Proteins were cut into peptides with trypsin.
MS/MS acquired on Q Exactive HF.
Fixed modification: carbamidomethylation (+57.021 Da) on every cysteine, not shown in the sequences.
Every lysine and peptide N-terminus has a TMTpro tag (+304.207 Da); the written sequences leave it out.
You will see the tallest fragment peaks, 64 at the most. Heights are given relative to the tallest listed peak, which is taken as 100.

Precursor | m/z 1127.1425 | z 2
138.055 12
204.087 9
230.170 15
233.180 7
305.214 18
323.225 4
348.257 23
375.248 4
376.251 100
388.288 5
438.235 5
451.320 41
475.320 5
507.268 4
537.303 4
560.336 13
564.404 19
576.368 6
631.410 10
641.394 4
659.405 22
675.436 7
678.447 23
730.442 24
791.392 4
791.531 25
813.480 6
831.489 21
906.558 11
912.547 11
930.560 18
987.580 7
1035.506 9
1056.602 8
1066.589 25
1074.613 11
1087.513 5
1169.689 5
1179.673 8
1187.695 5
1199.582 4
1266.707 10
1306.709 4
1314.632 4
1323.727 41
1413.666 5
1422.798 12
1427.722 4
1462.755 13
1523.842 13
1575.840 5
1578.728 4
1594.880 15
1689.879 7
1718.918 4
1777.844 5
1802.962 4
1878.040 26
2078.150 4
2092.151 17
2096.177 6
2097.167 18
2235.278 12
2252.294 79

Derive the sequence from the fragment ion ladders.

A precursor at m/z 1127.1425 with charge 2+ means a neutral mass of 2252.270 Da.

With water plus a proton (19.018) as the starting point, the y ladder from the C-terminus reads:
y1 451.320: +432.302 = K(+304.21)
y2 564.404: +113.084 = L/I
y3 678.447: +114.043 = N
y4 791.531: +113.084 = L/I
y5 906.558: +115.027 = D
y6 1066.589: +160.031 = C(+57.02)
y7 1179.673: +113.084 = L/I
y8 1266.707: +87.034 = S
y9 1323.727: +57.020 = G
y10 1422.798: +99.071 = V
y11 1523.842: +101.044 = T
y12 1594.880: +71.038 = A
y? 1878.040: +283.160 = a gap, left open
MH+ exceeds the last y ion by 375.24, corresponding to A with the terminal +304.21

Reading from the N-terminal end, the b series starts at a proton (1.007):
b1 376.251: +375.244 = A with the terminal +304.21
b3 560.336: +184.085 = a mass that would fit P + S
b4 659.405: +99.069 = V
b5 730.442: +71.037 = A
b6 831.489: +101.047 = T
b7 930.560: +99.071 = V
b8 987.580: +57.020 = G
b9 1074.613: +87.033 = S
b10 1187.695: +113.082 = L/I
b12 1462.755: +275.060 = a mass that would fit C(+57.02) + D
b13 1575.840: +113.085 = L/I
b14 1689.879: +114.039 = N
b15 1802.962: +113.083 = L/I
Last b -> MH+ - H2O (whole peptide): 432.31 = K(+304.21)

From these steps alone: A[184.085]VATVGSLCDLNLK. Leu and Ile weigh the same, so both are written L.

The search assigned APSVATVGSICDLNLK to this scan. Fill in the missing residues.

PS weighs 184.085, for the gap of 184.085.
Its calculated mass is 2252.270 Da, and the precursor gives 2252.270.

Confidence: firm
Peak assignments: 376.251 (b1), 1323.727 (y9), 451.320 (y1), 1878.040 (y15), 1066.589 (y6), 791.531 (y4), 730.442 (b5), 348.257 (a1), 678.447 (y3), 659.405 (b4), 831.489 (b6), 564.404 (y2), 305.214 (intact tag), 930.560 (b7), 1594.880 (y12), 1523.842 (y11), 560.336 (b3), 1462.755 (b12), 1422.798 (y10), 912.547 (b7-H2O), 906.558 (y5), 1074.613 (b9), 631.410 (a4), 1266.707 (y8), 1056.602 (b9-H2O), 1179.673 (y7), 987.580 (b8), 1689.879 (b14), 813.480 (b6-H2O), 1187.695 (b10), 1169.689 (b10-H2O), 1575.840 (b13), 1802.962 (b15), 1306.709 (y9-NH3), 641.394 (b4-H2O)